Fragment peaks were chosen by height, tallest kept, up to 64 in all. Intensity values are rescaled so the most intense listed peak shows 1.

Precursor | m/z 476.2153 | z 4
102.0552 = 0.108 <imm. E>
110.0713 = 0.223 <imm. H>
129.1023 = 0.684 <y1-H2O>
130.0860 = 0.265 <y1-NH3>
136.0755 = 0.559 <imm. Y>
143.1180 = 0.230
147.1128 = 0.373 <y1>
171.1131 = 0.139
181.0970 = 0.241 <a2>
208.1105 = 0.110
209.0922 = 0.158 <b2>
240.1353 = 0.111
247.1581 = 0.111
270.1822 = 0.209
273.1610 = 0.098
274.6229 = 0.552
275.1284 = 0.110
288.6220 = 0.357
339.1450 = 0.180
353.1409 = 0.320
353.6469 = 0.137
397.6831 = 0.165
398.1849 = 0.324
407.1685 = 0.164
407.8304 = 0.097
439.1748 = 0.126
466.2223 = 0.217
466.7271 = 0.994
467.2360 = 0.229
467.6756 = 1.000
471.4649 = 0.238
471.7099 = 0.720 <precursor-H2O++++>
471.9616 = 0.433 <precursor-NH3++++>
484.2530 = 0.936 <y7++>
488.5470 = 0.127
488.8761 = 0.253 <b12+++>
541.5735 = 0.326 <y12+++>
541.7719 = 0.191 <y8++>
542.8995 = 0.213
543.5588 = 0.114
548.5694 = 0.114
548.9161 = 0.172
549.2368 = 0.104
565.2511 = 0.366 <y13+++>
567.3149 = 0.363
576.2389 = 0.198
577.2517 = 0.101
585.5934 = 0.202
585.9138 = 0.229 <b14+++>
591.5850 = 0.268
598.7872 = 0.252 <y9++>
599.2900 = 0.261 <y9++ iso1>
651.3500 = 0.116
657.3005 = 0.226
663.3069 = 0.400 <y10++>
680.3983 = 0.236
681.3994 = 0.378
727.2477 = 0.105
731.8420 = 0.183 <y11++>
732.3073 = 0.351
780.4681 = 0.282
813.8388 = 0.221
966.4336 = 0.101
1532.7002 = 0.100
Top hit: (-17.03)-QPAC(+57.02)HENDERPFYQK 90%
PTMs: cyclisation to pyroglutamate on the N-terminus and carbamidomethylation on C4 | Formula: C82H116N24O27S | Theoretical neutral mass: 1900.8162 Da | Error: +8.3 ppm | Share of listed intensity explained: 41% | Protein match: Kappa-casein (CSN3, P07498) | Protein positions: 27-41 | Measured neutral mass: 1900.832 Da | Residues whose order the peaks leave open: Q1-P2, E9-F12, Y13-Q14

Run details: Sample from Homo sapiens. Digested with trypsin. Peptides were fragmented with HCD.